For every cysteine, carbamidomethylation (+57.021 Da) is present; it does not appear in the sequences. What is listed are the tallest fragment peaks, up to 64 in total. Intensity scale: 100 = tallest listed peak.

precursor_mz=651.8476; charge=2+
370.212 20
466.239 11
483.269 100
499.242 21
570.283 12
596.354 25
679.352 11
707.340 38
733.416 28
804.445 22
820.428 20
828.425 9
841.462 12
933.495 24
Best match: (fo)-DLLEAHIPPGGR
Match probability: 40%
Precursor neutral mass: 1301.681 Da
Matched peaks:
483.27  y5
707.34  b6
733.42  y7
596.35  y6
933.50  y9
804.45  y8
499.24  b4
820.43  b7
570.28  b5
466.24  y5-NH3

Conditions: Sampled organism(s): Arabidopsis thaliana. Sample conditions: strain: Col-0; time: 2.5 weeks growth; medium: soil, 16 hour photoperiod. Proteolytic enzyme: trypsin. Data acquired on Q Exactive.